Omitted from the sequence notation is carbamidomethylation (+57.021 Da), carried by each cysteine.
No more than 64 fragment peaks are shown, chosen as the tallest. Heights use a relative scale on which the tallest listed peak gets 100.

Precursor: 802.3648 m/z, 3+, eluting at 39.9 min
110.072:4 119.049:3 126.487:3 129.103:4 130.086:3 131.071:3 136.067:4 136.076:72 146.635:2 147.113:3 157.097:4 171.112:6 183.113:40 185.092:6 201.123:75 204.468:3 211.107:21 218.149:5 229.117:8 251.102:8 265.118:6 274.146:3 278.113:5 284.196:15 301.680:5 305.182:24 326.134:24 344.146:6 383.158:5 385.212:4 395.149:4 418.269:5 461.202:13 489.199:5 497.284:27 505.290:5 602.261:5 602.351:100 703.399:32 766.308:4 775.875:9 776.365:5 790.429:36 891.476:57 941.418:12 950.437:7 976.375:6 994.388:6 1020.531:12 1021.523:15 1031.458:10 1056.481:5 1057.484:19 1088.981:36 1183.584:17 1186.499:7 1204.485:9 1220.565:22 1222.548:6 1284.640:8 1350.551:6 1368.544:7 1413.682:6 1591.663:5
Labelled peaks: y6 (602.351) | a2 (201.123) | imm Y (136.076) | y9 (891.476) | y8 (790.429) | y19++ (1088.981) | y7 (703.399) | b3-H2O (326.134) | y3 (305.182) | b2-H2O (211.107) | y11 (1183.584) | y10 (1020.531) | y17-NH3++ (941.418) | y18++ (1031.458) | b10-H2O (1204.485) | y14++ (775.875) | b2 (229.117) | y12 (1284.640) | b11-NH3 (1368.544) | y13 (1413.682) | b3 (344.146) | int(TY) (265.118) | int(PS) (185.092) | y5 (505.290) | int(YN) (278.113) | y4 (418.269) | b4-H2O (489.199) | y6++ (301.680) | y2 (218.149) | y1-H2O (129.103) | imm H (110.072) | int(PS-CO) (157.097) | y1 (147.113) | y1-NH3 (130.086)
Proposed peptide: EVDYNSFHETYETSTPSLSAK, 99%
Calculated monoisotopic mass: 2404.0707 Da
Precursor mass error: +0.8 ppm
Intensity explained: 71%
Bonds covered: 16 of 20
From protein: G protein-activated inward rectifier potassium channel 2 (KCNJ6, P48051)
Position in protein: 348-368
Organism: Homo sapiens
Measured neutral mass: 2404.073 Da
Order taken from the database: E1-V2, Y4-F7

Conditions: The sample is from Homo sapiens. Note that fragmentation was by HCD.